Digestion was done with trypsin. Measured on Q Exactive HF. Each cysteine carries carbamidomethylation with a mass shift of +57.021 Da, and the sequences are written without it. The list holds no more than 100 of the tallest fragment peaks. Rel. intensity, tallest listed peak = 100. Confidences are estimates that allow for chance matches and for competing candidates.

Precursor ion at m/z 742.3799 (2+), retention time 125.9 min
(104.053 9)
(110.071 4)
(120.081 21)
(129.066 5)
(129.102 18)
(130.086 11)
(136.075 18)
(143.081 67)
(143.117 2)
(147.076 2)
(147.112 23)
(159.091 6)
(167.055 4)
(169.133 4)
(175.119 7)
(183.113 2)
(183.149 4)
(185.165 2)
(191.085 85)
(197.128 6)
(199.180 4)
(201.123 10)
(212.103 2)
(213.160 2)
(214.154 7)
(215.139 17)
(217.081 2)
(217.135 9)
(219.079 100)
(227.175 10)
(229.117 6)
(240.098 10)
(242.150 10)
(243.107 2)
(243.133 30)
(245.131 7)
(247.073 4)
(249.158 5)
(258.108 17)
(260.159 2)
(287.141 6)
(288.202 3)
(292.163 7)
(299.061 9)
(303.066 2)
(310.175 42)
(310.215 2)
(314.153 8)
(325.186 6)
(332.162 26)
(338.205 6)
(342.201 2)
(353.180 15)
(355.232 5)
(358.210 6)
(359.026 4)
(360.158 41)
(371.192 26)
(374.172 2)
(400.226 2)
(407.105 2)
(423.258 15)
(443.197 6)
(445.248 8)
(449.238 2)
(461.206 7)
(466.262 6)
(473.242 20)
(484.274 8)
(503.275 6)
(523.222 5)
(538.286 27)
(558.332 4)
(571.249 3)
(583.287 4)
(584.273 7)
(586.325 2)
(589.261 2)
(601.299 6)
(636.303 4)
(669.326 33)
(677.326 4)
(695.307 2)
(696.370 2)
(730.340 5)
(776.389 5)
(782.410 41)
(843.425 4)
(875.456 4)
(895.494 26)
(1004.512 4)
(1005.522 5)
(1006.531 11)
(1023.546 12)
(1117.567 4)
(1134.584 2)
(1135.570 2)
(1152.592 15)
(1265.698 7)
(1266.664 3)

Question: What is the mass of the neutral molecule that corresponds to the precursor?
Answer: Take the m/z, subtract 1.00728, multiply what remains by 2, and you get 1482.745 Da.

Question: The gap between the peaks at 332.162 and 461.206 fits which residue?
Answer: Peak-to-peak difference 129.044; matches glutamate (E), residue mass 129.043.

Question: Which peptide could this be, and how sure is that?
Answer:
1) SMLEQILMDIYK | 0.99

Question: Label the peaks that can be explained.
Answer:
mz,ion
104.05,immonium M
129.10,y1-H2O
130.09,y1-NH3
136.08,immonium Y
147.11,y1
191.09,a2
199.18,internal-IL-CO
201.12,internal-DI-CO
214.15,internal-QI-CO
215.14,internal-LE-CO
217.14,internal-ML-CO
219.08,b2
227.18,internal-IL
229.12,internal-DI
240.10,internal-EQ-H2O
242.15,internal-QI
243.13,internal-LE
245.13,internal-ML
247.07,internal-MD
258.11,internal-EQ
292.16,y2-H2O
310.18,y2
314.15,b3-H2O
332.16,b3
353.18,internal-LEQ-H2O
355.23,internal-QIL
360.16,internal-LMD
371.19,internal-LEQ
374.17,internal-MLE
423.26,y3
443.20,b4-H2O
461.21,b4
473.24,internal-ILMD
484.27,internal-LEQI
503.28,y8-H2O(2+)
523.22,internal-MDIY
538.29,y4
571.25,b5-H2O
589.26,b5
669.33,y5
782.41,y6
895.49,y7
1006.53,y8-NH3
1023.55,y8
1134.58,y9-H2O
1135.57,y9-NH3
1152.59,y9

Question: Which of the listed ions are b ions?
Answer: b2, b3, b4 and b5.

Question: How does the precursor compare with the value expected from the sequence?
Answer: Taking 742.3804 as the calculated m/z, the error equals -0.7 ppm.

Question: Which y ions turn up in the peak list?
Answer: y1, y2, y3, y4, y5, y6, y7, y8 and y9.

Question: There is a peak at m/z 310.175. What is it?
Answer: Identity of m/z 310.175: y2 - the last 2 residues (YK), charge 1+.